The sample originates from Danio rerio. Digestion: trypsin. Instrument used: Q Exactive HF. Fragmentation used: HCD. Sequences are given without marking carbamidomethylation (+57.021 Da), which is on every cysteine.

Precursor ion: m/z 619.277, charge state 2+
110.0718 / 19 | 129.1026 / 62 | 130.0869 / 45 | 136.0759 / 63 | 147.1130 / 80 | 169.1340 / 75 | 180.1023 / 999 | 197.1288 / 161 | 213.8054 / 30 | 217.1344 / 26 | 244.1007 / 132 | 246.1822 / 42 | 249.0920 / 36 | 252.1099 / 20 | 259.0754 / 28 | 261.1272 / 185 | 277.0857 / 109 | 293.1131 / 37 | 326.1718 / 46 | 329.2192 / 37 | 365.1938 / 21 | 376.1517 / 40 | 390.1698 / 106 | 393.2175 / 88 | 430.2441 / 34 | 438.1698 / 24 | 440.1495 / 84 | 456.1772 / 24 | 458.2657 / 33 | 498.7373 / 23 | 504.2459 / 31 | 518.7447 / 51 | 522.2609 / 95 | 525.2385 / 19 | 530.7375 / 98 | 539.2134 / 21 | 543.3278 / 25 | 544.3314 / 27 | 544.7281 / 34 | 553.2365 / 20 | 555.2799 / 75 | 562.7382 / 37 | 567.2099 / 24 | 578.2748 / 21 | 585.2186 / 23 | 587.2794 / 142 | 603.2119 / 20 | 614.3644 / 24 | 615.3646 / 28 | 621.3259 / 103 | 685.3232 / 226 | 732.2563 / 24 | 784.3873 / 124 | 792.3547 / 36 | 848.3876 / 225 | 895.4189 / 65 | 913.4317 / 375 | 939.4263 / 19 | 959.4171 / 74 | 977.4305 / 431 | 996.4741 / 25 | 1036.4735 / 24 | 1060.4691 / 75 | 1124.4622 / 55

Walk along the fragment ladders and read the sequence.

The neutral mass of the precursor (m/z 619.277, 2+) is 1236.539 Da.

y ladder from the C-terminus, baseline water + proton = 19.018:
y1 147.1130: +128.0952 = K
y2 246.1822: +99.0692 = V
y3 393.2175: +147.0353 = M(+15.99)
y4 522.2609: +129.0434 = E
y5 685.3232: +163.0623 = Y
y6 848.3876: +163.0644 = Y
y7 977.4305: +129.0429 = E
y8 1124.4622: +147.0317 = M(+15.99)
The last y ion falls 113.08 short of MH+, which corresponds to L/I

The b-ion series, read from the N-terminus, with a start of 1.007 (one proton):
b2 261.1272: +260.1199 = a gap (could be L/I + M(+15.99), or P + Y, in either order)
b3 390.1698: +129.0426 = E
b4 553.2365: +163.0667 = Y

The matched peptide reads LM[Oxidation]EYYEM[Oxidation]VK and has a calculated mass of 1236.541 Da. The ladders do not distinguish L from I.

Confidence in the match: firm
Annotated peaks: y1-H2O = 129.1026; y1-NH3 = 130.0869; immonium Y = 136.0759; y1 = 147.1130; b2-CH4SO = 197.1288; y2 = 246.1822; b2 = 261.1272; b3-CH4SO = 326.1718; y3-CH4SO = 329.2192; internal EM[Oxidation]V = 376.1517; b3 = 390.1698; y3 = 393.2175; internal EYY-H2O = 438.1698; internal M[Oxidation]EY = 440.1495; internal EYY = 456.1772; y4-H2O = 504.2459; y4 = 522.2609; a4 = 525.2385; y8-CH4SO++ = 530.7375; b4 = 553.2365; y8++ = 562.7382; internal EYYE = 585.2186; parent-CH4SO++ = 587.2794; internal M[Oxidation]EYY = 603.2119; y5-CH4SO = 621.3259; y5 = 685.3232; y6-CH4SO = 784.3873; y6 = 848.3876; y7-CH4SO = 913.4317; y7-H2O = 959.4171; y7 = 977.4305; y8-CH4SO = 1060.4691; y8 = 1124.4622